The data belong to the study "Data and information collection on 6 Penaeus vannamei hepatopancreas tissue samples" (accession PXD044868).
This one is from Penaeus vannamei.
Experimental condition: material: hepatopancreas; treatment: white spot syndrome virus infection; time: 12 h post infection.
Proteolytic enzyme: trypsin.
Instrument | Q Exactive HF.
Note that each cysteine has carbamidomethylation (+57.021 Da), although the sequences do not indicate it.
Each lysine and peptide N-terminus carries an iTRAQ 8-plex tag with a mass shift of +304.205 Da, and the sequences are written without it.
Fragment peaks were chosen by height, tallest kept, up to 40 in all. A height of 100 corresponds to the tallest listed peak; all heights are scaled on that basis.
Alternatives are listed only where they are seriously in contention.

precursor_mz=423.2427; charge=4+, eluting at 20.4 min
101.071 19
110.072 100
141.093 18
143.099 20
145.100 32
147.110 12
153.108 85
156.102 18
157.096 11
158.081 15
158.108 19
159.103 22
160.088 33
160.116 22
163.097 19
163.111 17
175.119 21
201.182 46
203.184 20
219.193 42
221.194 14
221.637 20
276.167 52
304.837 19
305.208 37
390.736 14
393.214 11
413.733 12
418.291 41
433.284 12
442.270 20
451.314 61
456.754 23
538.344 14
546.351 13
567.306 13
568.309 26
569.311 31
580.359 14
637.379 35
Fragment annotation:
451.314	y1 +K
580.359	y2 +E
637.379	y3 +G
568.309	y7++
442.270	b1 +H
221.637	b1++
393.214	b4-H2O++
110.072	imm(H)
Suggested sequence: HLM[Oxidation]THLGEK [confident, 99%]
Modifications: oxidation on M3 | Monoisotopic mass: 1688.9493 Da | Mass error: -4.5 ppm | Intensity explained: 27% | Backbone bonds with an ion: 5 of 8 | From protein: Myosin-2 essential light chain (C7M84_005324, A0A3R7PSX2) | Organism: Penaeus vannamei